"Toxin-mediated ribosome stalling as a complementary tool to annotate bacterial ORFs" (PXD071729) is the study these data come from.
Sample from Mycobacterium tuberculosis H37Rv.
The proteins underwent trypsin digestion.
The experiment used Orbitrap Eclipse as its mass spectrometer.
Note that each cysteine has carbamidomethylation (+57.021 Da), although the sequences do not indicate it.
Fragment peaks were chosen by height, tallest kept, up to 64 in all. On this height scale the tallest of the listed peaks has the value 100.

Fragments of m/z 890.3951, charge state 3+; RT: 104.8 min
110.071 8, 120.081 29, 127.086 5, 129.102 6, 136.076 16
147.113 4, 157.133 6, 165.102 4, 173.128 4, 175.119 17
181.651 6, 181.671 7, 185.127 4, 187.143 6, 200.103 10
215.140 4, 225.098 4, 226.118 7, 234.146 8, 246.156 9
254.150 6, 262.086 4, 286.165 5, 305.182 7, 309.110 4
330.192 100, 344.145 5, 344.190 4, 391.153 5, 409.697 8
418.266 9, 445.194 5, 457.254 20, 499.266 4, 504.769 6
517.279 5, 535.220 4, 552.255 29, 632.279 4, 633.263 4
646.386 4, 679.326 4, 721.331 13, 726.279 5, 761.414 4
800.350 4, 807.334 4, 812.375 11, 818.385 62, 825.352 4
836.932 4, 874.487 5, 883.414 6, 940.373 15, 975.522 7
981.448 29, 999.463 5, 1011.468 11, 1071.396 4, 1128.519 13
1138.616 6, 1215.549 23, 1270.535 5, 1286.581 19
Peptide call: FTCTTDVDMAQIASFYPGAMSEAR
Probability correct: 99%
Chemical formula: C114H173N29O39S3 | Error: +1.0 ppm | Matched intensity: 45% | Cleavages seen: 11 of 23 | Protein match: Adenosine kinase (adoK, P9WID5) | Position in protein: 102-125 | Observed mass: 2668.163 Da | Order not shown by the fragments: F1-D6, M9-I12, G18-E22
Annotated peaks:
175.119,y(1)
246.156,y(2)
721.331,y(7)
818.385,y(8)
409.697,y(8)^2+
981.448,y(9)
1128.519,y(10)
1215.549,y(11)
1286.581,y(12)
726.279,b(6)
825.352,b(7)
940.373,b(8)
807.334,b(7)-H2O
157.133,internal IA-CO
185.127,internal IA
200.103,internal AQ
226.118,internal PGA
262.086,internal TC
120.081,immonium F
136.076,immonium Y
Looks chimeric with: HSVNNPYAQFQDEYTLDDILASK, 3+, precursor 890.09. Ions: y(1) 147.113, b(2) 225.098, y(2) 234.146, y(3) 305.182, y(4) 418.266, b(5) 552.255, b(7) 812.375, y(8) 874.487, b(9) 1011.468